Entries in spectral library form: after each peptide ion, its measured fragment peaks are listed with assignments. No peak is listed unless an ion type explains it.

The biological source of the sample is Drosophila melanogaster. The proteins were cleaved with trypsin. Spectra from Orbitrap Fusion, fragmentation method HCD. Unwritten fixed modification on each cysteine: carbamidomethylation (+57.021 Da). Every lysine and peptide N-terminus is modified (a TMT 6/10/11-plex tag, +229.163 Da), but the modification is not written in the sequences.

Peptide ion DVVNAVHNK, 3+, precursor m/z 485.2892
110.07 100% [immonium H]
158.09 2% [NA-CO internal]
186.09 1% [NA internal]
209.14 1% [VH-CO internal]
214.12 2% [VN internal]
230.17 34% [intact tag]
237.13 2% [VH internal]
252.11 7% [HN internal]
285.16 2% [VNA internal]
305.68 2% [y3-NH3(2+)]
314.19 24% [y3(2+)]
345.20 15% [b1]
359.25 1% [y1-NH3]
376.27 24% [y1]
416.27 9% [a2]
444.26 33% [b2]
473.29 9% [y2-NH3]
482.77 2% [b7(2+)]
490.32 55% [y2]
515.34 5% [a3]
543.33 33% [b3]
610.35 2% [y3-NH3]
627.38 32% [y3]
629.38 7% [a4]
657.38 70% [b4]
700.42 16% [a5]
726.45 3% [y4]
728.41 52% [b5]
797.48 1% [y5]
799.49 4% [a6]
810.45 2% [b6-NH3]
827.48 13% [b6]
Probability: 0.99

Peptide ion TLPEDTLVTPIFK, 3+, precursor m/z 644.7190
120.08 65% [immonium F]
230.17 55% [intact tag]
376.28 74% [y1]
444.30 39% [b2]
523.34 100% [y2]
636.43 32% [y3]
733.48 65% [y4]
785.42 59% [b5]
834.53 21% [y5]
868.46 26% [b6-H2O]
886.47 50% [b6]
887.47 50% [b6 isotope]
Probability: 0.99

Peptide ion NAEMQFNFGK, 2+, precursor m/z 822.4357
120.08 61% [immonium F]
230.17 100% [intact tag]
344.21 21% [b1]
376.28 34% [y1]
415.25 15% [b2]
433.30 39% [y2]
516.30 9% [a3]
544.29 25% [b3]
580.37 10% [y3]
647.34 6% [a4]
675.33 9% [b4]
694.41 9% [y4]
775.40 7% [a5]
803.39 16% [b5]
841.48 8% [y5]
950.46 9% [b6]
1064.50 12% [b7]
1100.57 10% [y7]
Probability: 0.99

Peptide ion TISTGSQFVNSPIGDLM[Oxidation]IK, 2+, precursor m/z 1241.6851
230.17 100% [intact tag]
303.22 7% [a1]
331.22 44% [b1]
376.28 63% [y1]
383.19 13% [PIGD internal]
416.31 18% [a2]
444.30 31% [b2]
489.36 23% [y2]
531.33 31% [b3]
572.40 39% [y3-CH4SO]
632.38 27% [b4]
685.48 51% [y4-CH4SO]
689.40 15% [b5]
749.48 20% [y4]
776.43 15% [b6]
857.53 21% [y6-CH4SO]
876.50 9% [a7]
904.49 56% [b7]
1023.57 10% [a8]
1051.56 48% [b8]
1067.66 36% [y8-CH4SO]
1131.66 12% [y8]
1150.63 47% [b9]
1154.70 22% [y9-CH4SO]
1209.68 37% [precursor-CH4SO(2+)]
1264.67 37% [b10]
1268.74 17% [y10-CH4SO]
1351.71 19% [b11]
1561.84 11% [b13]
Probability: 0.99

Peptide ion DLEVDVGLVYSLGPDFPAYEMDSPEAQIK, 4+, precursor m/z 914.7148
120.08 26% [immonium F]
136.08 53% [immonium Y]
155.08 7% [GP internal]
169.10 10% [PA internal]
213.09 15% [PD internal]
227.10 18% [PE internal]
230.17 34% [intact tag]
270.11 11% [GPD internal]
293.11 7% [YE internal]
298.14 7% [PEA internal]
332.16 12% [PAY internal]
360.16 4% [PDF internal]
376.28 52% [y1]
457.78 15% [y6(2+)]
461.20 16% [PAYE internal]
489.36 28% [y2]
587.32 7% [b3]
599.41 6% [y3-H2O]
617.42 20% [y3]
671.43 11% [y4-NH3]
688.46 23% [y4]
707.27 7% [PAYEMD internal]
799.49 5% [y5-H2O]
800.47 13% [y5-NH3]
801.42 50% [b5]
900.49 13% [b6]
957.51 100% [b7]
1001.58 9% [y7]
1034.00 7% [y16(2+)]
1042.59 9% [a8]
1070.59 48% [b8]
1116.61 10% [y8]
1169.66 26% [b9]
1247.65 16% [y9]
1332.72 7% [b10]
Probability: 0.98